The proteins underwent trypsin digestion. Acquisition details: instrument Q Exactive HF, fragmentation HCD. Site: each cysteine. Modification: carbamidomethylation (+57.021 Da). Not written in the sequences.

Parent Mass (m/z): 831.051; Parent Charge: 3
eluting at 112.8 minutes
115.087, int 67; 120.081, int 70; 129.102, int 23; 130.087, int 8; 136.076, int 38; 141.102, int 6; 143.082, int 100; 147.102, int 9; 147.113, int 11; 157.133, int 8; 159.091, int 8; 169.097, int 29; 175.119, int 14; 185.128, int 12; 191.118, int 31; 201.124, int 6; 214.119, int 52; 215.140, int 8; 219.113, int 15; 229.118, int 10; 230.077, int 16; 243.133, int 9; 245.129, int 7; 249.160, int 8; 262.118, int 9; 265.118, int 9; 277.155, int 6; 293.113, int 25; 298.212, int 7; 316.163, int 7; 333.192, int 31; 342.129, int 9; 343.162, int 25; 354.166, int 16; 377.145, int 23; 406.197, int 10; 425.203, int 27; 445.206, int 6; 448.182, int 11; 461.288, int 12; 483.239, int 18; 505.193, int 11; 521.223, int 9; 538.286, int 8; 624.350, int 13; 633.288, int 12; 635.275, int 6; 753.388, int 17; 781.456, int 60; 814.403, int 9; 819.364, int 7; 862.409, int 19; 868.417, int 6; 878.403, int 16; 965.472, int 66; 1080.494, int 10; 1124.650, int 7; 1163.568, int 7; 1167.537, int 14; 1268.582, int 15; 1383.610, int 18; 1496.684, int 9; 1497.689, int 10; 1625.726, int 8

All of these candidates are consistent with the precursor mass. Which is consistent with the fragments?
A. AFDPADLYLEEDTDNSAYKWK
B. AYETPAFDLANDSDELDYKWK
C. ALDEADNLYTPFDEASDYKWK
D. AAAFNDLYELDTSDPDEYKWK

Choose D, AAAFNDLYELDTSDPDEYKWK.

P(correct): 0.99
Fragment matches: 115.087 a2+, 120.081 imm(F), 129.102 y1-H2O+, 130.087 y1-NH3+, 136.076 imm(Y), 143.082 b2+, 147.113 y1+, 159.091 imm(W), 191.118 int(AF-CO), 201.124 int(DL-CO), 214.119 b3+, 215.140 int(EL-CO), 219.113 int(AF), 229.118 int(DL), 230.077 int(ND), 243.133 int(EL), 249.160 int(LY-CO), 262.118 int(FN), 265.118 int(YE-CO), 277.155 int(LY), 293.113 int(YE), 316.163 y2-NH3+, 333.192 y2+, 342.129 int(PDE), 343.162 int(NDL), 377.145 int(FND), 406.197 int(LYE), 448.182 int(AFND), 461.288 y3+, 483.239 y7++, 505.193 int(PDEY), 521.223 int(DLYE), 624.350 y4+, 633.288 int(PDEYK), 753.388 y5+, 819.364 int(PDEYKW), 868.417 y6+, 965.472 y7+, 1080.494 y8+, 1167.537 y9+, 1268.582 y10+, 1383.610 y11+, 1496.684 y12+, 1497.689 y12+ isotope, 1625.726 y13+